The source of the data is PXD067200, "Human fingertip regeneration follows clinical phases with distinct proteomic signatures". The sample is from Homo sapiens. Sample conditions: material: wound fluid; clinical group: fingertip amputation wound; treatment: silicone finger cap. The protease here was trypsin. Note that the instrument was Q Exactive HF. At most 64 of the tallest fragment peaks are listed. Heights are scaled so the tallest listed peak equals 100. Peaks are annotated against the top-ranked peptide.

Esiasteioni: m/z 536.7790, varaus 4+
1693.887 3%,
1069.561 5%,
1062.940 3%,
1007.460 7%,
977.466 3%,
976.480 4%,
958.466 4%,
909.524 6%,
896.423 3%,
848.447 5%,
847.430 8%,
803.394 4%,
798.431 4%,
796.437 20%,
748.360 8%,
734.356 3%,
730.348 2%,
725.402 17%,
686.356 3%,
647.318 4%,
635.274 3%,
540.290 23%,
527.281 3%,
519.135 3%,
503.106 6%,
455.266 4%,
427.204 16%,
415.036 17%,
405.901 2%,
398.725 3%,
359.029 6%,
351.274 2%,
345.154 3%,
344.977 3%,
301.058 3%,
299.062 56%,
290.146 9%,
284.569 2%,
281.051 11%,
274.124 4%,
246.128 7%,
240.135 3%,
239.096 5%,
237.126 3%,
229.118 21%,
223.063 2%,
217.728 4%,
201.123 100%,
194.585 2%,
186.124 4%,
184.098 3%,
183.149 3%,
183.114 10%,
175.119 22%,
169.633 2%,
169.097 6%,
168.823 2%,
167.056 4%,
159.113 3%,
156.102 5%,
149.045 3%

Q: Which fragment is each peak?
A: 175.12 -> y1, 290.15 -> y2, 427.20 -> y3, 540.29 -> y4, 725.40 -> y5, 796.44 -> y6, 398.73 -> y6++, 909.52 -> y7, 455.27 -> y7++, 1069.56 -> y8, 229.12 -> b2, 976.48 -> b8, 958.47 -> b8-H2O, 201.12 -> a2, 246.13 -> internal C[Carbamidomethyl]L-CO, 274.12 -> internal C[Carbamidomethyl]L

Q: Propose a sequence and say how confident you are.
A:
1) DLLFRDDTVC[Carbamidomethyl]LAK[Carbamidomethyl]LHDR [good]

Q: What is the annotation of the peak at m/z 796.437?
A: The peak at m/z 796.437 comes from y6, that is, the last 6 residues (AKLHDR), charge 1+.

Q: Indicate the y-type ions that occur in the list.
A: y1, y2, y3, y4, y5, y6, y7 and y8.